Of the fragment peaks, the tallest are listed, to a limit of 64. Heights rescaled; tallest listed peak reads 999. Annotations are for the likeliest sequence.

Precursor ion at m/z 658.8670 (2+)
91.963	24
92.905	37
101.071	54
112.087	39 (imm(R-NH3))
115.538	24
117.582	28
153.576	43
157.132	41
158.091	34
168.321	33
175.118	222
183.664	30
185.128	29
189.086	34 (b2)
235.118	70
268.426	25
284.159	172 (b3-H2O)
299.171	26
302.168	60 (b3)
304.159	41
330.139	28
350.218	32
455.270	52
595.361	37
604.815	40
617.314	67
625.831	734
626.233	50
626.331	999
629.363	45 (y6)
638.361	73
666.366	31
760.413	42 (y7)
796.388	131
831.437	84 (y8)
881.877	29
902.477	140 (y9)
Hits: {"STLIAAMSAARPK": "99%"}
PTMs: none; Molecular formula: C56H101N17O17S; Theoretical neutral mass: 1315.7282 Da; Mass error: -6.6 ppm; Explained intensity: 17%; Bond coverage: 6 of 12

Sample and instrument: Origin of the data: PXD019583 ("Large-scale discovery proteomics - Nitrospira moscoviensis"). Sample species: Nitrospira moscoviensis. Sample details: run type: fraction series; strain: M-1; genome: NZ_CP011801.1; material: cells; medium: NOB mineral salts medium with nitrite; setting: membrane bioreactor, steady state; extract: soluble protein fraction, high pH reversed-phase fractionated; fraction: high pH fraction 7. Peptides were generated by digestion with trypsin. Instrument | Q Exactive.